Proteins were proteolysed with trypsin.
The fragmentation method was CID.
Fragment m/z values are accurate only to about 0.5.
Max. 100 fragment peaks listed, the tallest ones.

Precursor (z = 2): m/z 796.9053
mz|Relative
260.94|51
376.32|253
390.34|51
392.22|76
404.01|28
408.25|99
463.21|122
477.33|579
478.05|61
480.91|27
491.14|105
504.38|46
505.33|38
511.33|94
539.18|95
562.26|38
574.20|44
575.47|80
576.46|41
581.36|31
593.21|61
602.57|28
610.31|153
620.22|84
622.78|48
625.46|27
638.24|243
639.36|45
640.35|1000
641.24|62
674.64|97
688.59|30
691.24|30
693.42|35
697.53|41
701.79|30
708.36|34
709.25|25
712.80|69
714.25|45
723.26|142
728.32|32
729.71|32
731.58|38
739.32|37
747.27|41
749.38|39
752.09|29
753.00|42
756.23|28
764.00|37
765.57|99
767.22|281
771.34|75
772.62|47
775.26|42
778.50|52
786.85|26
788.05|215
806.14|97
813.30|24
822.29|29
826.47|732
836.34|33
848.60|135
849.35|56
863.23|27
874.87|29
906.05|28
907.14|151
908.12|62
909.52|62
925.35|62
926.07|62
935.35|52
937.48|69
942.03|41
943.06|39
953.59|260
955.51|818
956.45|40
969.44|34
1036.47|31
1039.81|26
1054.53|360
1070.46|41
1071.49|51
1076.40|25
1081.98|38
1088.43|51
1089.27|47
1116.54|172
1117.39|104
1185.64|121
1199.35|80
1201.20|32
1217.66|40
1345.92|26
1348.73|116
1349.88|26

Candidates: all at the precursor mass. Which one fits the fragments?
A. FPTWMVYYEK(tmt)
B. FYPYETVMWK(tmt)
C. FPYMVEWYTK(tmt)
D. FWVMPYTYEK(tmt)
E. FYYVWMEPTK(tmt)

The answer is C.

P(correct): 99%
Fragment matches:
y1 376.32
b3 408.25
y2 477.33
a4 511.33
b4 539.18
a5 610.31
b5-H2O 620.22
b5 638.24
b5 isotope 639.36
y3 640.35
y3 isotope 641.24
y9^2 723.26
a6 739.32
b6-H2O 749.38
b6 767.22
prec-H2O^2 788.05
y4 826.47
b7-H2O 935.35
y5-H2O 937.48
y5 955.51
y5 isotope 956.45
y6 1054.53
b8 1116.54
b8 isotope 1117.39
y7 1185.64
b9 1217.66
y8 1348.73
y8 isotope 1349.88